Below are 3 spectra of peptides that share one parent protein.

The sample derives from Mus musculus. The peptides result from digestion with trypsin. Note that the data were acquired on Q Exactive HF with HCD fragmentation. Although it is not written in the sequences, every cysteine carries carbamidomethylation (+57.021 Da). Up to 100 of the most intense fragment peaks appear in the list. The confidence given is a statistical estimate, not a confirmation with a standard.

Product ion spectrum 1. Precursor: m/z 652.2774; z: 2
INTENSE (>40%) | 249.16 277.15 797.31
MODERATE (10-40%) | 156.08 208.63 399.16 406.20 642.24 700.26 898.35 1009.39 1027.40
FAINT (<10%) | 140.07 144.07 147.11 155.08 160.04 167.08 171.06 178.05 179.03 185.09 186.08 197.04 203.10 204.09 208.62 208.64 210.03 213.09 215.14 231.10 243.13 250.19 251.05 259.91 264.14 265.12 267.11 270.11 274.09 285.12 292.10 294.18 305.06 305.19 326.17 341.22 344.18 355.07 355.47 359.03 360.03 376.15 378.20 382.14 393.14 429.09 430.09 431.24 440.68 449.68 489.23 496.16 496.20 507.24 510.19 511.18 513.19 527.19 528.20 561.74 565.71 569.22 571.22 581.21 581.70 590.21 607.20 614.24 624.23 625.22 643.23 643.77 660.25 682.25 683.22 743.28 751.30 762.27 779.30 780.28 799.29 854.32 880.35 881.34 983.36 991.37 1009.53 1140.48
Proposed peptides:
  YLETPGDENEH, 99%
Peak assignments: 155.08 = internal-PG, 156.08 = y1, 203.10 = internal-ET-CO, 213.09 = internal-ET-H2O, 215.14 = internal-LE-CO, 231.10 = internal-ET, 243.13 = internal-LE, 249.16 = a2, 267.11 = y2-H2O, 270.11 = internal-PGD, 277.15 = b2, 285.12 = y2, 326.17 = internal-LET-H2O, 344.18 = internal-LET, 378.20 = a3, 382.14 = y3-NH3, 406.20 = b3, 440.68 = y8-H2O(2+), 449.68 = y8(2+), 489.23 = b4-H2O, 507.24 = b4, 510.19 = y4-H2O, 511.18 = y4-NH3, 513.19 = internal-PGDEN, 528.20 = y4, 561.74 = y10-H2O(2+), 625.22 = y5-H2O, 642.24 = internal-PGDENE, 643.23 = y5, 643.77 = p-NH3(2+), 682.25 = y6-H2O, 683.22 = y6-NH3, 700.26 = y6, 779.30 = y7-H2O, 780.28 = y7-NH3, 797.31 = y7, 880.35 = y8-H2O, 898.35 = y8, 1009.39 = y9-H2O, 1027.40 = y9, 1140.48 = y10

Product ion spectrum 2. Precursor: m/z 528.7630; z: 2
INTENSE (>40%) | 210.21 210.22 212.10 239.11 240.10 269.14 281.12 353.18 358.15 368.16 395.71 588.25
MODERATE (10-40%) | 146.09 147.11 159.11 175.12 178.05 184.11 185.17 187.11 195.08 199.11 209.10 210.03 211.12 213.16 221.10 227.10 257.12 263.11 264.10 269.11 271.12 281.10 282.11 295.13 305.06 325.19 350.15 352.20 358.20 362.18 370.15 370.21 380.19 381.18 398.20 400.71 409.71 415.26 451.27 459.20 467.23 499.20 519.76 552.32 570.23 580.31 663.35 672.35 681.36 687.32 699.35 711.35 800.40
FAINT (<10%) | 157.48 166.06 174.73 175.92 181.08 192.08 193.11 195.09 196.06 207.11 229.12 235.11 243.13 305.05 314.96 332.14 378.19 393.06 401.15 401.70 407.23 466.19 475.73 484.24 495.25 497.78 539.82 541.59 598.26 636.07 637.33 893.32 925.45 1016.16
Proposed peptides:
  QQLVETHMA, 99%
Peak assignments: 221.10 = y2, 239.11 = b2-H2O, 240.10 = b2-NH3, 257.12 = b2, 350.15 = internal-ETH-H2O, 352.20 = b3-H2O, 353.18 = b3-NH3, 358.15 = y3, 368.16 = internal-ETH, 370.15 = internal-THM, 370.21 = b3, 400.71 = y7(2+), 409.71 = b7-H2O(2+), 451.27 = b4-H2O, 459.20 = y4, 467.23 = internal-VETH, 475.73 = b8-NH3(2+), 484.24 = b8(2+), 499.20 = internal-ETHM, 519.76 = p-H2O(2+), 570.23 = y5-H2O, 580.31 = b5-H2O, 588.25 = y5, 681.36 = b6-H2O, 687.32 = y6, 800.40 = y7

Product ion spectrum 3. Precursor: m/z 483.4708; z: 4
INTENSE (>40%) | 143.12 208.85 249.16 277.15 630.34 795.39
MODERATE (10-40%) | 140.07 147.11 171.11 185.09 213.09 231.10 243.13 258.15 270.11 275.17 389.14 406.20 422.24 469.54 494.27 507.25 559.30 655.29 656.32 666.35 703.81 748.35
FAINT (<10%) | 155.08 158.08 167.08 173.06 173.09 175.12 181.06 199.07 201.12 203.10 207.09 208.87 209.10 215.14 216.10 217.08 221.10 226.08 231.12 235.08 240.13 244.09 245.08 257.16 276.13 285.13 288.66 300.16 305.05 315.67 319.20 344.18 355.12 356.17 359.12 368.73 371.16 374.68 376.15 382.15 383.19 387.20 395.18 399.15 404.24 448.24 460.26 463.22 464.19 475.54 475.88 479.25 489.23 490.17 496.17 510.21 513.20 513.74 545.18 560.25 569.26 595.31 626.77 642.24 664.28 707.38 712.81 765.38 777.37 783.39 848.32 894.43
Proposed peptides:
  YLETPGDENEH(ox)AHFQK, 90%
Peak assignments: 147.11 = y1, 249.16 = a2, 257.16 = y2-H2O, 258.15 = y2-NH3, 270.11 = internal-PGD, 275.17 = y2, 277.15 = b2, 315.67 = y5(2+), 344.18 = internal-LET, 356.17 = internal-AHF, 359.12 = internal-DEN, 371.16 = internal-TPGD, 399.15 = internal-PGDE, 406.20 = b3, 422.24 = y3, 475.54 = y12(3+), 475.88 = y12(3+) M+1, 479.25 = a4, 489.23 = b4-H2O, 507.25 = b4, 513.20 = internal-PGDEN, 513.74 = y8(2+), 559.30 = y4, 569.26 = y9-H2O(2+), 626.77 = y10-H2O(2+), 630.34 = y5, 642.24 = internal-PGDENE, 655.29 = y11-H2O(2+), 664.28 = y11(2+), 703.81 = y12-H2O(2+), 712.81 = y12(2+), 783.39 = y6, 894.43 = y7-H2O

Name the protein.
Amyloid-beta precursor protein (App, P12023).

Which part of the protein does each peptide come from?
YLETPGDENEH (378-388), YLETPGDENEHAHFQK (378-393), QQLVETHMA (451-459).

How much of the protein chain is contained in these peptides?
They cover 25 of 770 residues (3%).